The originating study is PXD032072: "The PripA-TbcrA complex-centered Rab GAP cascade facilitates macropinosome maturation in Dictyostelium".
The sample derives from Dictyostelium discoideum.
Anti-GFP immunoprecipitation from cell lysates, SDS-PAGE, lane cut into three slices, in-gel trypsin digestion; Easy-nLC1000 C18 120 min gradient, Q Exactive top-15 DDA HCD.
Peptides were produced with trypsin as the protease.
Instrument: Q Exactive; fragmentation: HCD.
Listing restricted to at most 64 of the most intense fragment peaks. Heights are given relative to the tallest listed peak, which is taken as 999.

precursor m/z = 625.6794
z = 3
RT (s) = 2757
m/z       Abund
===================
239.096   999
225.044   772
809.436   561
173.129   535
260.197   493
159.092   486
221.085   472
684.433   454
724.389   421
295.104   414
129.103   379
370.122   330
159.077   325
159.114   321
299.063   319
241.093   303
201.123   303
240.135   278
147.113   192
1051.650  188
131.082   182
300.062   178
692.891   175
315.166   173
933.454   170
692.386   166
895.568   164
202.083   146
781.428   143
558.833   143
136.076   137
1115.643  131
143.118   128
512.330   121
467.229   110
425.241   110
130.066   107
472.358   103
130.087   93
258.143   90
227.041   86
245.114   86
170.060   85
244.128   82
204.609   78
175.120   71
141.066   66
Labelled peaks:
147.113 → y_1 +K
260.197 → y_2 +I
472.358 → y_4 +LV
684.433 → y_6 +PD
1115.643 → y_10
724.389 → y_13^2 +SNM
809.436 → y_15^2 +GI
159.077 → b_2 +AS
258.143 → b_3 +V
315.166 → b_4 +G
129.103 → y_1-H2O
130.087 → y_1-NH3
895.568 → y_8-CH4SO
1051.650 → y_10-CH4SO
692.386 → y_13-CH4SO^2
141.066 → b_2-H2O
240.135 → b_3-H2O
131.082 → a_2
244.128 → internal SVG
425.241 → internal PDLV
692.891 → y_13-CH4SO^2 isotope
Best candidate: ASVGISNMGVM[Oxidation]KPDLVIK
Certainty: highly likely
Also possible: ASVGISNM[Oxidation]GVMKPDLVIK - less likely
Formula: C81H143N21O25S2
Calculated mass: 1874.0005 Da
Error: +8.4 ppm
Explained intensity: 41%
Bond coverage: 9 of 17
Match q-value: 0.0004
Protein's organism: Dictyostelium discoideum
Measured neutral mass: 1874.016 Da
Residues the ladder does not order: A1-S2, S6-M8, G9-K12, P13-D14, L15-V16